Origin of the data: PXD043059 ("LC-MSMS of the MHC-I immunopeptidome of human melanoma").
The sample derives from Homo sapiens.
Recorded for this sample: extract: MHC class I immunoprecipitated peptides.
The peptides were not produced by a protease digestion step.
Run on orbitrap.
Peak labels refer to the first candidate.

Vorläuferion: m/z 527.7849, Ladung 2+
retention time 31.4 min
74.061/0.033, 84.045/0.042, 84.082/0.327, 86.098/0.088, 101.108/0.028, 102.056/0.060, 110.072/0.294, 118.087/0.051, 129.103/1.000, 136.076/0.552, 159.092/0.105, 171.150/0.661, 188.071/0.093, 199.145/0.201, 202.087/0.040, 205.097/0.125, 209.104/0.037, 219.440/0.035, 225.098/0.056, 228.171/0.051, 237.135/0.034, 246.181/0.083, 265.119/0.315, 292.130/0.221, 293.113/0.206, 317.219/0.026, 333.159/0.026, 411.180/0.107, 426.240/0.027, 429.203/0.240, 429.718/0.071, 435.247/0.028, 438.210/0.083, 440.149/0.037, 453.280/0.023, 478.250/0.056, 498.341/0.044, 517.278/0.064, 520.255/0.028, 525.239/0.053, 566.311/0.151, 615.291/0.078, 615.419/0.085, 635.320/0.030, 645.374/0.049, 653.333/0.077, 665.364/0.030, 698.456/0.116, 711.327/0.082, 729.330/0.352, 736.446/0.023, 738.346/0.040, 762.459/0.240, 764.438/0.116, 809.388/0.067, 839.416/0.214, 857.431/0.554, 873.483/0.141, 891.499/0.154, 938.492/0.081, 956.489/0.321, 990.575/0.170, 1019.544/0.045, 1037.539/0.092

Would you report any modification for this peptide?
Yes. On the peptide: oxidation on M3.

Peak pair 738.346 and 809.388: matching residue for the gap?
The separation is 71.042, consistent with alanine (A) at residue mass 71.037.

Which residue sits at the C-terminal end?
Valine, i.e. V.

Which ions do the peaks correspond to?
118.087 → y1
246.181 → y2
317.219 → y3
615.419 → y6
762.459 → y7
891.499 → y8
293.113 → b2
440.149 → b3
738.346 → b6
809.388 → b7
228.171 → y2-H2O
698.456 → y7-CH4SO
873.483 → y8-H2O
265.119 → a2
333.159 → internal M[Oxidation]GK
84.045 → Imm-E-H2O
84.082 → Imm-K-NH3
86.098 → Imm-L/I
101.108 → Imm-K
102.056 → Imm-E
136.076 → Imm-Y

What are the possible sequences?
YEM[Oxidation]GKIAKV
Match confidence: almost certain, 99%

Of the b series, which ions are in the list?
b2, b3, b6 and b7.

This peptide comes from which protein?
Serine/threonine-protein phosphatase 2A regulatory subunit B'' subunit alpha (PPP2R3A, Q06190), residues 747 to 755.

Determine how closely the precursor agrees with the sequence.
The m/z calculates to 527.7837, so the error is +2.3 ppm.